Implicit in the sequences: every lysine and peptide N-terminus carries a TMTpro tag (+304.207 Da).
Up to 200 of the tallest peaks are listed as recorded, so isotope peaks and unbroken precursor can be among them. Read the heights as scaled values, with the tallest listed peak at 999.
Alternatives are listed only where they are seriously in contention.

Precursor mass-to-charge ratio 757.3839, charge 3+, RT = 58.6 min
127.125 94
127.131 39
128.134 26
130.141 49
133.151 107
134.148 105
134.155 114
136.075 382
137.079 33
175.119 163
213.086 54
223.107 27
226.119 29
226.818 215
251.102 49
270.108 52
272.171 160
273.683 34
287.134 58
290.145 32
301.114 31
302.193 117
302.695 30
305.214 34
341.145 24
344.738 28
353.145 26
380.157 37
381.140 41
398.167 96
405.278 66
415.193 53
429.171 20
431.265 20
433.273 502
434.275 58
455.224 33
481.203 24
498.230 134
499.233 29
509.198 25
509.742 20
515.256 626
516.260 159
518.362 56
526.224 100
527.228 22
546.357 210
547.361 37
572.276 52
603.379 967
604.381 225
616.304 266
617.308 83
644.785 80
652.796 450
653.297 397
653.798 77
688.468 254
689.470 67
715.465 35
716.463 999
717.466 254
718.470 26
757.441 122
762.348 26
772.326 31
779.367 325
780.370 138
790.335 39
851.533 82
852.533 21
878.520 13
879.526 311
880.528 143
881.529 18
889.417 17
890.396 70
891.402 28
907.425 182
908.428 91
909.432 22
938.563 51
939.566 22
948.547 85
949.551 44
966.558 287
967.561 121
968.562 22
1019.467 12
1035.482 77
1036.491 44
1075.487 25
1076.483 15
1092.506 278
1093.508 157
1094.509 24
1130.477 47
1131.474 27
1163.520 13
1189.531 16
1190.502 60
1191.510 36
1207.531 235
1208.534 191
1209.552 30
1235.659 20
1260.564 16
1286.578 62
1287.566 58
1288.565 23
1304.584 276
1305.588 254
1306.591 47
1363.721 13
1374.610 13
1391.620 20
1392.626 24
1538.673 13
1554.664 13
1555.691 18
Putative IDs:
  QIGIYSPN(deam)GQQYTPQDR (prob. 99%)
Formula: C93[13C]7H153N25[15N]2O33; Calculated monoisotopic mass: 2269.1300 Da; Precursor error: -0.0 ppm; Backbone bonds with an ion: 15 of 16; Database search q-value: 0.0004; Observed mass: 2269.130 Da; Order not shown by the fragments: P14-Q15
Explained peaks: 127.125 tag reporter | 127.131 tag reporter | 128.134 tag reporter | 130.141 tag reporter | 133.151 tag reporter | 134.148 tag reporter | 134.155 tag reporter | 136.075 immonium Y | 137.079 immonium Y iso1 | 175.119 y1 | 213.086 int PN(deam) | 223.107 int YS-CO | 226.119 int PQ | 251.102 int YS | 270.108 int PN(deam)G | 290.145 y2 | 301.114 int N(deam)GQ | 305.214 whole tag | 341.145 int PQD | 398.167 int PN(deam)GQ | 405.278 a1 | 429.171 int N(deam)GQQ | 433.273 b1 | 434.275 b1 iso1 | 498.230 y4-NH3 | 499.233 y4-NH3 iso1 | 515.256 y4 | 516.260 y4 iso1 | 518.362 a2 | 526.224 int PN(deam)GQQ | 527.228 int PN(deam)GQQ iso1 | 546.357 b2 | 547.361 b2 iso1 | 603.379 b3 | 604.381 b3 iso1 | 616.304 y5 | 617.308 y5 iso1 | 652.796 y11(2+) | 653.297 y11(2+) iso1 | 653.798 y11(2+) iso2 | 688.468 a4 | 689.470 a4 iso1 | 716.463 b4 | 717.466 b4 iso1 | 718.470 b4 iso2 | 762.348 y6-NH3 | 779.367 y6 | 780.370 y6 iso1 | 851.533 a5 | 852.533 a5 iso1 | 879.526 b5 | 880.528 b5 iso1 | 881.529 b5 iso2 | 889.417 y7-H2O | 890.396 y7-NH3 | 891.402 y7-NH3 iso1 | 907.425 y7 | 908.428 y7 iso1 | 909.432 y7 iso2 | 938.563 a6 | 939.566 a6 iso1 | 948.547 b6-H2O | 949.551 b6-H2O iso1 | 966.558 b6 | 967.561 b6 iso1 | 968.562 b6 iso2 | 1035.482 y8 | 1036.491 y8 iso1 | 1075.487 y9-NH3 | 1076.483 y9-NH3 iso1 | 1092.506 y9 | 1093.508 y9 iso1 | 1094.509 y9 iso2 | 1189.531 y10-H2O | 1190.502 y10-NH3 | 1191.510 y10-NH3 iso1 | 1207.531 y10 | 1208.534 y10 iso1 | 1235.659 b9 | 1286.578 y11-H2O | 1304.584 y11 | 1305.588 y11 iso1 | 1306.591 y11 iso2 | 1363.721 b10 | 1391.620 y12 | 1392.626 y12 iso1

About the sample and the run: Enzymatic digestion was performed using trypsin. Data acquired on Orbitrap Fusion Lumos.